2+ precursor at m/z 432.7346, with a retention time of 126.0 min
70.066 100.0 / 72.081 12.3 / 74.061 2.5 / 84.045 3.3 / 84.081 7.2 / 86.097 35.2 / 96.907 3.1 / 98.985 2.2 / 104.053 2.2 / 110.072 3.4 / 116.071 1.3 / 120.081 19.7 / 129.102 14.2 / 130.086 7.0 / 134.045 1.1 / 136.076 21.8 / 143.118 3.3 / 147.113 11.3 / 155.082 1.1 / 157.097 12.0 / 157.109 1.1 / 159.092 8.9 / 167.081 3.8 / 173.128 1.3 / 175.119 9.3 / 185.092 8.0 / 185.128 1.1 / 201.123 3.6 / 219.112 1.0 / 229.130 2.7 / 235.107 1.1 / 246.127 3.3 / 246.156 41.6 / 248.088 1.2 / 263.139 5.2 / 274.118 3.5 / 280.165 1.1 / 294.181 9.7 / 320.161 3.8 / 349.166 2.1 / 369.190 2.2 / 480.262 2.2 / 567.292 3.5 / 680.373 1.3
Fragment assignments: 147.113: y1 | 294.181: y2 | 480.262: y3 | 567.292: y4 | 680.373: y5 | 185.092: b2 | 129.102: y1-H2O | 130.086: y1-NH3 | 167.081: b2-H2O | 280.165: b3-H2O | 157.097: a2 | 173.128: internal-SL-CO | 201.123: internal-SL | 274.118: internal-SW | 70.066: immonium P | 84.081: immonium K-NH3 | 86.097: immonium L/I | 120.081: immonium F | 159.092: immonium W
Sequence: PSLSWFK
Confidence: almost certain
Modifications: none; Calculated mass: 863.4541 Da; Backbone bonds with an ion: 5 of 6; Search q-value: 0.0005; Precursor neutral mass: 863.455 Da

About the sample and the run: Source organism: Phormidium sp. OSCR. Sample details: material: cell pellet; treatment: 13C-bicarbonate (2% 13C); setting: stirred photobioreactor, 16:8 h light:dark. The digest was prepared with trypsin. Instrument: Q Exactive, HCD.